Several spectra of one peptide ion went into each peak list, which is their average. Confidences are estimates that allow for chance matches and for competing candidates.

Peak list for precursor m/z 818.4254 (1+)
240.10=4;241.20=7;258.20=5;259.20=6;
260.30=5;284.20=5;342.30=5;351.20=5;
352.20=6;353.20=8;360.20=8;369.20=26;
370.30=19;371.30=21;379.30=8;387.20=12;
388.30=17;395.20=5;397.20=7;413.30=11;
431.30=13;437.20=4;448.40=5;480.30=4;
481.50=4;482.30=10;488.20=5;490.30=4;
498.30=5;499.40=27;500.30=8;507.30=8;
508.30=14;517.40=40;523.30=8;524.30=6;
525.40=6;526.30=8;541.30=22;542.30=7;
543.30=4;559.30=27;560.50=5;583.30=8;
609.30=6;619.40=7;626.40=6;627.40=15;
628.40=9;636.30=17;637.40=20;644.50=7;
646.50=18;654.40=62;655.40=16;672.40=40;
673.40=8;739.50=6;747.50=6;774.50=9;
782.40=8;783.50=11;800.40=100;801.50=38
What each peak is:
ion	m/z
p-H2O	800.40
b(6)-H2O	654.40
b(6)	672.40
y(4)	517.40
b(5)	559.30
y(4)-H2O	499.40
b(5)-H2O	541.30
y(3)-NH3	371.30
y(5)	646.50
y(3)	388.30
b(6)-H2O M+1	655.40
b(4)	431.30
b(4)-H2O	413.30
b(6) M+1	673.40
y(4)-H2O M+1	500.30
b(5)-H2O M+1	542.30
Plausible peptides:
1) ATEEQLK | 99%
Modifications: none; Calculated monoisotopic mass: 817.4181 Da; Bond coverage: 5 of 6; Order not shown by the fragments: A1-T2

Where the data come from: Sample organism: Bos taurus. MS2 fragmentation method: CID. Low-resolution MS/MS; allow 0.5 m/z on fragment masses.